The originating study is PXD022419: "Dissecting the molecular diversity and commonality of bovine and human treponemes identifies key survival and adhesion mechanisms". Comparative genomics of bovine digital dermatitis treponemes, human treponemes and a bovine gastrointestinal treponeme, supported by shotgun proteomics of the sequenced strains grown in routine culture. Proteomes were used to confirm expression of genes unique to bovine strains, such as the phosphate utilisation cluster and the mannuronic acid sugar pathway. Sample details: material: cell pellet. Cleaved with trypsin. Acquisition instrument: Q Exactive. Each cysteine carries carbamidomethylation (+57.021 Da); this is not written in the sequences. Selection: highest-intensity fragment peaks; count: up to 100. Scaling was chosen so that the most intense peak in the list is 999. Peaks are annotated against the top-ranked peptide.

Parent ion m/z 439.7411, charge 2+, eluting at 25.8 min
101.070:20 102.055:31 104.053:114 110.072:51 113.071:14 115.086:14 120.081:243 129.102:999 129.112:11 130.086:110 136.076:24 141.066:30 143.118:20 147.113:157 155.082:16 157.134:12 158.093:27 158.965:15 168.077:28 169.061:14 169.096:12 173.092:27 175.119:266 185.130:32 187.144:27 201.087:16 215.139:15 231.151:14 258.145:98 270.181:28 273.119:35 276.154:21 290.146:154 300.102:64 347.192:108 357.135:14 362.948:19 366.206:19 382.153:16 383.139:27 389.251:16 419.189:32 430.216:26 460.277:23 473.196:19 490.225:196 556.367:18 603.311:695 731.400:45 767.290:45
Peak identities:
175.119 → y1
290.146 → y2
419.189 → y3
490.225 → y4
603.311 → y5
731.400 → y6
366.206 → y6²⁺
389.251 → b3
158.093 → y1-NH3
273.119 → y2-NH3
473.196 → y4-NH3
157.134 → int LA-CO
173.092 → int AE-CO
185.130 → int LA
201.087 → int AE
102.055 → imm(E)
120.081 → imm(F)
129.112 → imm(R)
Possible peptides:
- FKLAEDR | 0.99
Monoisotopic mass: 877.4658 Da
Precursor mass error: +2.1 ppm
Explained intensity: 46%
Backbone bonds with an ion: 6 of 6
Order taken from the database: none